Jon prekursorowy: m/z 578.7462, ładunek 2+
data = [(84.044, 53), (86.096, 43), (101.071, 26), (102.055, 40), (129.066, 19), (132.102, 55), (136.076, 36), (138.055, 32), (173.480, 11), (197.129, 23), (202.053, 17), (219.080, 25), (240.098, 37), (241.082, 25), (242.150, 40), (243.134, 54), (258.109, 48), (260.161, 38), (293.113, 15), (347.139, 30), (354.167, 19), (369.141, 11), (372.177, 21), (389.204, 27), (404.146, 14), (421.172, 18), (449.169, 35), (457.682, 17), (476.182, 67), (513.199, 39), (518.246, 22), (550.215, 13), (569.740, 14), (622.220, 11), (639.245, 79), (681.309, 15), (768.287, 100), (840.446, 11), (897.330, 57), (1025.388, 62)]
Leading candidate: AM[Oxidation]QEYEEQL - 99%
Molecular formula: C48H73N11O20S
Matched intensity: 79%
Backbone bonds with an ion: 7 of 8
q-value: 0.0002
Source protein: Chromodomain-helicase-DNA-binding protein 2 (CHD2, O14647)
Position in protein: 1184-1192
Measured neutral mass: 1155.478 Da
Fragment matches: 132.102 -> y1, 260.161 -> y2, 389.204 -> y3, 518.246 -> y4, 681.309 -> y5, 219.080 -> b2, 347.139 -> b3, 476.182 -> b4, 639.245 -> b5, 768.287 -> b6, 897.330 -> b7, 1025.388 -> b8, 242.150 -> y2-H2O, 243.134 -> y2-NH3, 372.177 -> y3-NH3, 622.220 -> b5-NH3, 569.740 -> precursor-H2O²⁺, 240.098 -> internal-QE-H2O, 258.109 -> internal-QE, 293.113 -> internal-EY, 421.172 -> internal-QEY, 550.215 -> internal-QEYE, 84.044 -> imm. E-H2O, 86.096 -> imm. L/I, 101.071 -> imm. Q, 102.055 -> imm. E, 136.076 -> imm. Y

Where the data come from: In terms of species, the sample is from Homo sapiens. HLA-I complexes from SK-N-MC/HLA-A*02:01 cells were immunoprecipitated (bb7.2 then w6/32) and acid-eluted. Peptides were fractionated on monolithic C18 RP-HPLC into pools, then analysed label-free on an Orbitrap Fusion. Sample details: run type: fraction series; strain: SK-N-MC expressing HLA-A*02:01; material: cells; health: Ewing sarcoma; treatment: interferon gamma; dose: 100 IU/mL; time: 24 h; extract: HLA class I peptides (bb7.2 immunoprecipitation); fraction: 5. No enzymatic digestion preceded the measurement of these peptides. Instrument = Orbitrap Fusion; fragmentation = HCD.